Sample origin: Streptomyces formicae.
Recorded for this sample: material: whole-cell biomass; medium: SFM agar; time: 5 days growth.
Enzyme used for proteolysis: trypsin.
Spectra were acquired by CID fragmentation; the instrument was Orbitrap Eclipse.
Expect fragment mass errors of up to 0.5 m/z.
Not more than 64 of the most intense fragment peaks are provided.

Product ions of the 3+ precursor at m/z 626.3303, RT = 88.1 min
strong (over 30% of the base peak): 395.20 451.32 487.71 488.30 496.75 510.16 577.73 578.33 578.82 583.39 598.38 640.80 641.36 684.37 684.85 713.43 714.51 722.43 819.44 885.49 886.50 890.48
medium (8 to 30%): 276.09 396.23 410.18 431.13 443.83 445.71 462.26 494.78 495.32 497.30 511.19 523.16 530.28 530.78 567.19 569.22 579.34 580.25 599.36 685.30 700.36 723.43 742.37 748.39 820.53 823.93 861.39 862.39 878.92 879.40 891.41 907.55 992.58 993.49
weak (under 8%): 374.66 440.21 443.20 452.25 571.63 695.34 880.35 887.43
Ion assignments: 395.20 -> y3+, 510.16 -> y4+, 722.43 -> y6+, 885.49 -> y7+, 443.20 -> y7++, 571.63 -> y10++, 713.43 -> y13++, 879.40 -> b6+, 440.21 -> b6++, 992.58 -> b7+, 496.75 -> b7++, 578.33 -> b8++, 684.85 -> b10++, 861.39 -> b6-H2O+, 495.32 -> a2+, 396.23 -> y3+ 13C, 511.19 -> y4+ 13C, 723.43 -> y6+ 13C, 862.39 -> b6-H2O+ 13C, 880.35 -> b6+ 13C, 886.50 -> y7+ 13C
Candidates: {"(tmtpro)-FAPDGSLYVLDYGR": "99%"}
Calculated mass: 1875.9692 Da; Explained intensity: 41%; Bonds covered: 7 of 13; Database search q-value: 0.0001